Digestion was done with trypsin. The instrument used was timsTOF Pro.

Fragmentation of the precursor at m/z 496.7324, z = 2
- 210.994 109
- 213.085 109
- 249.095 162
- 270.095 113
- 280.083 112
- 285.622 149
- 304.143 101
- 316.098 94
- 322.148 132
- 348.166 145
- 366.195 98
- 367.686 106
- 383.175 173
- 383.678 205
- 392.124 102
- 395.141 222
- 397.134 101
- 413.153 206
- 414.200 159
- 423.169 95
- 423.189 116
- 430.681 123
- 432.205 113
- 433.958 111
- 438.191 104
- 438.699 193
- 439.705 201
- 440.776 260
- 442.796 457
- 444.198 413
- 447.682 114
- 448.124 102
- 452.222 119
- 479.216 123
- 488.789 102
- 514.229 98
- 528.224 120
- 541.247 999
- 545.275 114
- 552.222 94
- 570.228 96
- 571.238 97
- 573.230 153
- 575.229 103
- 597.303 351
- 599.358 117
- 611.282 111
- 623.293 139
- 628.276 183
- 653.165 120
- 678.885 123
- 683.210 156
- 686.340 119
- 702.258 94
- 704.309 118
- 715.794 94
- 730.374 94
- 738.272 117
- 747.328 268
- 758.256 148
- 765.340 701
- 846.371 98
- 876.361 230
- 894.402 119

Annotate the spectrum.
y4 541.247, y6 765.340, y3 444.198, y6-H2O 747.328, y7-NH3 876.361, y7-NH3++ 438.699, y5 628.276, y6++ 383.175, b3-NH3 348.166, internal-HSP 322.148, b4 452.222, b6 686.340, y7-H2O++ 438.191, b7 846.371

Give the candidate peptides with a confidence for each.
- VQHSPHC[+57.0215]K, probability 99%